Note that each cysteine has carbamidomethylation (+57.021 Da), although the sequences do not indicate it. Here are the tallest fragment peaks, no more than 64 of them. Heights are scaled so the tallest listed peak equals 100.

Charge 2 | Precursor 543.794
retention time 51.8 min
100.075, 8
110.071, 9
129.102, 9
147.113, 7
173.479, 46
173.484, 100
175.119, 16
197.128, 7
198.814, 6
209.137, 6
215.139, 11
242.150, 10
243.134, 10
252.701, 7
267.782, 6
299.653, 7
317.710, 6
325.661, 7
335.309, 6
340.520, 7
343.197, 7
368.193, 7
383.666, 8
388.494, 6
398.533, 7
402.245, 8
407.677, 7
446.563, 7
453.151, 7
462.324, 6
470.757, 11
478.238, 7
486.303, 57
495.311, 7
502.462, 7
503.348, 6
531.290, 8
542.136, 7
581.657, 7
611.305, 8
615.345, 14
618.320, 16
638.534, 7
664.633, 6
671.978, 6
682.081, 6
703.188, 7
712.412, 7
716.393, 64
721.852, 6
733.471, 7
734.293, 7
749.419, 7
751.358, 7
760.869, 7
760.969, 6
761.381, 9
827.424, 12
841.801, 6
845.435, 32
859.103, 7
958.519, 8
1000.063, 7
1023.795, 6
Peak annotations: 175.119 y1, 242.150 b3, 470.757 y8-H2O²⁺, 486.303 y4, 615.345 y5, 716.393 y6, 827.424 y7-H2O, 845.435 y7, 958.519 y8
Leading candidate: GALETEPTLR
Assignment confidence: 0.99
Mods: none
Calculated monoisotopic mass: 1085.5717 Da
Bonds covered: 6 of 9
Stretches of unproven order: G1-A2, P7-L9

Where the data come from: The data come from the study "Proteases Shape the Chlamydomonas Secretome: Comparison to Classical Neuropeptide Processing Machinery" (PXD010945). The sample comes from Chlamydomonas reinhardtii. Experimental condition: material: soluble secretome of mating gametes; extract: SDS-PAGE gel slice, tryptic digest. Digestion of the proteins employed trypsin. Spectra were acquired by HCD fragmentation; the instrument was Orbitrap Fusion.